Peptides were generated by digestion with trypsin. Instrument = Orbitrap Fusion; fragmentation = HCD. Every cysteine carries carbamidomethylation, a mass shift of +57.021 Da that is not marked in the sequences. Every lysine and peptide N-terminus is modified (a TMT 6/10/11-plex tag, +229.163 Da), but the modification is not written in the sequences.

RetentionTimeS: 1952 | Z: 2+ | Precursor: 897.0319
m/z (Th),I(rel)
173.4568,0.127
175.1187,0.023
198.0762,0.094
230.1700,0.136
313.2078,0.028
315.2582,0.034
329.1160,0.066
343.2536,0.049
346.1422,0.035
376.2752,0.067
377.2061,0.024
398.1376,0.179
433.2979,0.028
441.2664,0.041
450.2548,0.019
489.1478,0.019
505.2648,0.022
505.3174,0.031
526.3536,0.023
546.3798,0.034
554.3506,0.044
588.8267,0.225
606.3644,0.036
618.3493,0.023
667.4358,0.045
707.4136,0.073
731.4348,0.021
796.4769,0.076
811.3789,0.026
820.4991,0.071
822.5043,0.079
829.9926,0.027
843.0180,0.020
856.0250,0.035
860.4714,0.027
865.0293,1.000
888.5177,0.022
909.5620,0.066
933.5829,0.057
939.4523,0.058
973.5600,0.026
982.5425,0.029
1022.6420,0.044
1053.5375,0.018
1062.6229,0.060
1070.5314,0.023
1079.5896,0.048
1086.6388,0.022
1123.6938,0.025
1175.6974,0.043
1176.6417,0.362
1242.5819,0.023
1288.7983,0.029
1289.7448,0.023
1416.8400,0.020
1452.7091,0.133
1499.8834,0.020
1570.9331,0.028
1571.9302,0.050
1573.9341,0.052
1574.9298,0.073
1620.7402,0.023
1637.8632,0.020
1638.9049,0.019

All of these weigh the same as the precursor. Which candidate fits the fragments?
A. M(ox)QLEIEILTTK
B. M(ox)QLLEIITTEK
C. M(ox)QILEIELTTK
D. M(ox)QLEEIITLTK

The answer is B. b and y ions that find a matching peak: 9 for A, 17 for B, 13 for C and 7 for D.

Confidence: 0.99
Marked peaks: intact tag at 230.1700; y1 at 376.2752; b1 at 377.2061; b2-CH4SO at 441.2664; b2 at 505.2648; y2 at 505.3174; b3-CH4SO at 554.3506; y3 at 606.3644; b3 at 618.3493; b4-CH4SO at 667.4358; y4 at 707.4136; b4 at 731.4348; b5-CH4SO at 796.4769; y5 at 820.4991; b5 at 860.4714; parent-CH4SO^2 at 865.0293; parent-NH3^2 at 888.5177; b6-CH4SO at 909.5620; y6 at 933.5829; b6 at 973.5600; b7-CH4SO at 1022.6420; y7 at 1062.6229; b7 at 1086.6388; b8-CH4SO at 1123.6938; y8 at 1175.6974; y9 at 1288.7983; y10 at 1416.8400